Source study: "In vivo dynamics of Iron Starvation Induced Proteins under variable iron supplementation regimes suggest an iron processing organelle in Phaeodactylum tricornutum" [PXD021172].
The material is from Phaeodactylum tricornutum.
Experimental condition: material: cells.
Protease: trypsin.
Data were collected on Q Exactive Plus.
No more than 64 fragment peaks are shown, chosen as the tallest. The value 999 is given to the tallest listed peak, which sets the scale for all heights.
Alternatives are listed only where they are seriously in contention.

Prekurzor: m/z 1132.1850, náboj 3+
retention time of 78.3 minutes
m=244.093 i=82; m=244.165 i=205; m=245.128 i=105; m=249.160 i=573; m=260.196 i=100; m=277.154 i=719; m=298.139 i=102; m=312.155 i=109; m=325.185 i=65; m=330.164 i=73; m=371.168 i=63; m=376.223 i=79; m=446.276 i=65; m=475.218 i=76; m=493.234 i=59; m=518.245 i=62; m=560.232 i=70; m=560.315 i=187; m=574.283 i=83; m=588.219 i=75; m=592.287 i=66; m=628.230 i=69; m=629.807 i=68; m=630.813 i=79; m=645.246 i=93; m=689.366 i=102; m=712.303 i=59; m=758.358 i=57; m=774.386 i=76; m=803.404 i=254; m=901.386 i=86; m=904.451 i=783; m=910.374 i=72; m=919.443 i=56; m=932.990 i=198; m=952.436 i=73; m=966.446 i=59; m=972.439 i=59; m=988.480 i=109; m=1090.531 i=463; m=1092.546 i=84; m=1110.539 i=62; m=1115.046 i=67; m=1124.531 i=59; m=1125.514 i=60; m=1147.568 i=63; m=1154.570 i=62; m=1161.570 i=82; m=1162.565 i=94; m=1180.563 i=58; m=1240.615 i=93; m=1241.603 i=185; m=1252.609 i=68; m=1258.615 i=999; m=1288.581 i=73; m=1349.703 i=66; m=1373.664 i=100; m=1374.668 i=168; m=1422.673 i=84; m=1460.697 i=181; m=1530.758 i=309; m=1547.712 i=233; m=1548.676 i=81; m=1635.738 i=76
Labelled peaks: 244.09 (NE internal), 249.16 (a2), 260.20 (y2), 277.15 (b2), 371.17 (PSW internal), 376.22 (b3), 446.28 (y3), 560.32 (y4), 574.28 (b5-H2O), 629.81 (y10^2), 689.37 (y5), 803.40 (y6), 904.45 (y7), 1090.53 (y8), 1161.57 (y9), 1162.57 (y9 isotope), 1240.62 (y10-H2O), 1241.60 (y10-NH3), 1258.62 (y10), 1547.71 (y13)
Proposed sequence: LYVSEPDPSWFGNGPNSSSDPAWTNENWLK [near certain, 99%]
PTMs: none; Elemental formula: C154H212N38O50; Precursor mass error: +3.5 ppm; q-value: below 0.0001; From protein: Pirin (PTTT1_LOCUS9913, A0A8J9T0R1); Position in protein: 13-42; Observed mass: 3393.533 Da